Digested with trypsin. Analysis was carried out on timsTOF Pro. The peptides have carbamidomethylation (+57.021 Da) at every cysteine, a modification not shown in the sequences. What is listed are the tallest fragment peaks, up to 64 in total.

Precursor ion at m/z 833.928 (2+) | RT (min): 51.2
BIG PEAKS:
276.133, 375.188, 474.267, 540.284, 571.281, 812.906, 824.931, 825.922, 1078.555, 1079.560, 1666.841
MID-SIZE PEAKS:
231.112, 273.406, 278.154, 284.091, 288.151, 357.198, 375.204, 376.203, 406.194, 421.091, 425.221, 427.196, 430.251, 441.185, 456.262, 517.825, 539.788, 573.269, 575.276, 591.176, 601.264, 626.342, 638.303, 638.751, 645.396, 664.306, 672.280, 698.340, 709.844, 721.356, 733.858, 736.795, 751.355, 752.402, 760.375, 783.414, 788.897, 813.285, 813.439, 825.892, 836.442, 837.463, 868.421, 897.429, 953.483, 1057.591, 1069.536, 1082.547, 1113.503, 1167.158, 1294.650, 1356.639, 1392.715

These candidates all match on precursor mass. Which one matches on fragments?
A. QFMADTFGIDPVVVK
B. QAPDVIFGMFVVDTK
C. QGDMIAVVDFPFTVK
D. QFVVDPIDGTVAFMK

The answer is D. Matched ions (b and y): 1 for A, 0 for B, 0 for C and 8 for D.

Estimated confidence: 99%
Interpreted peaks:
* 276.133 = b2+
* 278.154 = y2+
* 357.198 = b3-H2O+
* 375.204 = b3+
* 425.221 = y3+
* 456.262 = b4-H2O+
* 474.267 = b4+
* 539.788 = y10++
* 571.281 = b5-H2O+
* 824.931 = precursor-H2O++
* 868.421 = y8+
* 897.429 = b8-NH3+
* 953.483 = b9-H2O+
* 1078.555 = y10+
* 1079.560 = y10+ 13C
* 1666.841 = precursor+